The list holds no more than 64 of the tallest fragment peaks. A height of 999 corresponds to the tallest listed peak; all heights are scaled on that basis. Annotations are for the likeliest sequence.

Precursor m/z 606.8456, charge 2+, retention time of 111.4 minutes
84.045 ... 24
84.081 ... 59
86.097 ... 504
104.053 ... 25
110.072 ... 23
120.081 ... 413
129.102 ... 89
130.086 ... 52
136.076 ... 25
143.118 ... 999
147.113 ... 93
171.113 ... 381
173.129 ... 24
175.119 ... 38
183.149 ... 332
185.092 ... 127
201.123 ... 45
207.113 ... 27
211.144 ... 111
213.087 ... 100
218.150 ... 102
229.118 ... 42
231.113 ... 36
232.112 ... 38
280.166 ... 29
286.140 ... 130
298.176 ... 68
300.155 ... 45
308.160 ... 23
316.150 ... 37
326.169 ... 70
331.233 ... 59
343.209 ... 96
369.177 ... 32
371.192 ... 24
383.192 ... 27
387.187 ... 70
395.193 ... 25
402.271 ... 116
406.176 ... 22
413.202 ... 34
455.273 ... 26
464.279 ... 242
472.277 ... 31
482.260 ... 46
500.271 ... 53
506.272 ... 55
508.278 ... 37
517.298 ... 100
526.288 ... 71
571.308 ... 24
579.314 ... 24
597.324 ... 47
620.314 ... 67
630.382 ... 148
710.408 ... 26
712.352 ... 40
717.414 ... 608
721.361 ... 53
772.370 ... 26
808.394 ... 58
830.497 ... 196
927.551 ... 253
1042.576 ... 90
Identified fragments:
ion	m/z
y1 +K	147.113
y2 +A	218.150
y3 +L	331.233
y4 +A	402.271
y5 +D	517.298
y6 +L	630.382
y7 +S	717.414
y8 +L	830.497
y9 +P	927.551
y9++	464.279
y10 +D	1042.576
b2 +GI	171.113
b3 +D	286.140
b4 +P	383.192
y1-H2O	129.102
y1-NH3	130.086
y2-NH3	201.123
y5-NH3	500.271
y9-H2O++	455.273
a2	143.118
int(PL-CO)	183.149
int(DP-CO)	185.092
int(PL)	211.144
int(DP)	213.087
int(ID)	229.118
int(PLS-H2O)	280.166
int(PLS)	298.176
int(LDA)	300.155
int(SLD)	316.150
int(IDP)	326.169
int(DALA)	371.192
int(SLDA)	387.187
int(DPLS)	413.202
int(PLSLD)	526.288
int(PLSLDA)	597.324
immonium K-NH3	84.081
immonium L/I	86.097
Proposed sequence: GIDPLSLDALAK (near certain, 99%)
Modified residues: none | Theoretical neutral mass: 1211.6762 Da | Precursor mass error: +0.4 ppm | Bonds covered: 10 of 11 | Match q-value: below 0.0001 | Protein: T-complex protein 1 subunit zeta (cct6a, A0A8C4IQT0) | Location: 296-307 | Protein's organism: Dicentrarchus labrax | Measured neutral mass: 1211.677 Da | Order not shown by the fragments: G1-I2

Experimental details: In terms of species, the sample is from Dicentrarchus labrax. European seabass juveniles were fed plant-based diets with four dietary methionine levels (0.77%, 1%, 1.36% and 1.66% w/w; 1% is the reference diet) for 85 days in triplicate tanks. Liver proteomes of three fish per tank (nine per diet) were compared by label-free shotgun proteomics to assess the hepatic response to methionine supplementation. Recorded for this sample: material: liver; time: 85 days of feeding. Enzyme: trypsin. Recorded on Q Exactive.